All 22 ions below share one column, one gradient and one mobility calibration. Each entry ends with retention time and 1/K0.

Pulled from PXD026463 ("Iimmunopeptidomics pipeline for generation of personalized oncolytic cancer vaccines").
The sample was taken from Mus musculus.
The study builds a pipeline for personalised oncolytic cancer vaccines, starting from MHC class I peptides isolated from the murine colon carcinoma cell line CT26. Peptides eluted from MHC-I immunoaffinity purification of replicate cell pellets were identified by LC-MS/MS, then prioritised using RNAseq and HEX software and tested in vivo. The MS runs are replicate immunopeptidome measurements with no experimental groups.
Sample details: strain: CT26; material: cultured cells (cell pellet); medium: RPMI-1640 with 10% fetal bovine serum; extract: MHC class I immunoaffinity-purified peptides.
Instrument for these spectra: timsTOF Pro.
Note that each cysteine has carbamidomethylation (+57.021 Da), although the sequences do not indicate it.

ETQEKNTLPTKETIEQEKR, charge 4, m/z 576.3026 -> 1/K0 0.865, RT 10.6 min
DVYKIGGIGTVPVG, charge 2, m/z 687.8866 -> 1/K0 0.989, RT 23.6 min
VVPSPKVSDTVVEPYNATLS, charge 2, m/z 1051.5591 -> 1/K0 1.247, RT 21.4 min
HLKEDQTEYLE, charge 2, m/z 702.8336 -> 1/K0 1.007, RT 12.5 min
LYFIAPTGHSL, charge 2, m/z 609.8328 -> 1/K0 0.975, RT 23.2 min
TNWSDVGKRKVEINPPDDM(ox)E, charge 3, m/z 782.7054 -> 1/K0 0.954, RT 16.3 min
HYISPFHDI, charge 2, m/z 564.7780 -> 1/K0 0.899, RT 19.6 min
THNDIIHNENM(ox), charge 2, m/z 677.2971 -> 1/K0 0.950, RT 9.1 min
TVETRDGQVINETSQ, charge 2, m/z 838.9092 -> 1/K0 1.071, RT 12.3 min
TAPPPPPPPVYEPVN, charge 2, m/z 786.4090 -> 1/K0 1.057, RT 20.7 min
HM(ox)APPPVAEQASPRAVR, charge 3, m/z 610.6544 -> 1/K0 0.959, RT 10.7 min
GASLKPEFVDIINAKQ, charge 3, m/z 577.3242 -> 1/K0 0.901, RT 21.4 min
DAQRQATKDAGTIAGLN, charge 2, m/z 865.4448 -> 1/K0 1.111, RT 14.5 min
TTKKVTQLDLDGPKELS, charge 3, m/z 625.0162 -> 1/K0 0.842, RT 14.8 min
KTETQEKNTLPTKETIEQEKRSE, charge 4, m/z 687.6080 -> 1/K0 0.945, RT 10.1 min
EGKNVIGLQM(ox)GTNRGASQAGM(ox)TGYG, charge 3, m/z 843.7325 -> 1/K0 0.961, RT 13.8 min
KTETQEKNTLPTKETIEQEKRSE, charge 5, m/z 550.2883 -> 1/K0 0.892, RT 10.1 min
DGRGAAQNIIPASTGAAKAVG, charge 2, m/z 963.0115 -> 1/K0 1.173, RT 16.5 min
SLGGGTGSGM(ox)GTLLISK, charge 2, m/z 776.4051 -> 1/K0 1.049, RT 17.4 min
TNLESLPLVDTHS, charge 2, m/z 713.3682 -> 1/K0 0.993, RT 22.1 min
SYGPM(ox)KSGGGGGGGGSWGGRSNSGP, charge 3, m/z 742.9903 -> 1/K0 0.897, RT 10.6 min
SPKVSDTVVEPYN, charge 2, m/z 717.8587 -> 1/K0 1.010, RT 15.6 min